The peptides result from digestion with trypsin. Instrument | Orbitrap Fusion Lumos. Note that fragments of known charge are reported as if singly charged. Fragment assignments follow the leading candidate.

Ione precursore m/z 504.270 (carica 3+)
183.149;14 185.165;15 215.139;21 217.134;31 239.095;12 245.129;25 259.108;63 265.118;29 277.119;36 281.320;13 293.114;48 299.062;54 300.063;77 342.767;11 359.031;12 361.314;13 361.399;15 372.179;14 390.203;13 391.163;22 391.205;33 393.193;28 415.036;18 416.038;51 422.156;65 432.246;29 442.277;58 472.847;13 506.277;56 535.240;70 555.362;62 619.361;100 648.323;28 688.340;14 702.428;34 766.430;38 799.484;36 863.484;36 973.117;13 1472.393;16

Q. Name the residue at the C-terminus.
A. Arginine, symbol R.

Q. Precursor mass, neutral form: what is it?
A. Evaluating 3 × (m/z − 1.00728) gives 1509.788 Da.

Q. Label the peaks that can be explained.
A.
y3+ +M(ox)AR	393.19
y4+ +L	506.28
y5+ +L	619.36
y6+ +F	766.43
y7+ +P	863.48
y7++	432.25
b2+ +YE	293.11
b3+ +E	422.16
b4+ +L	535.24
b5+ +I	648.32
y4-CH4SO+	442.28
y4-NH3++	245.13
y5-CH4SO+	555.36
y6-CH4SO+	702.43
y7-CH4SO+	799.48
a2+	265.12
internal-EEL	372.18

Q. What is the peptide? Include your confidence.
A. YEELIPFLLM(ox)AR (firm)

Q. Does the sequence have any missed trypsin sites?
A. No missed sites.

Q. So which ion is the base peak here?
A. The peak at m/z 619.361 is the ion y5+, which here means the last 5 residues (LLMAR), charge 1+.

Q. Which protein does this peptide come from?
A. Clathrin heavy chain (CHC1, P22137), residues 1156 to 1167.

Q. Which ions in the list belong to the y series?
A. y3, y4, y5, y6 and y7.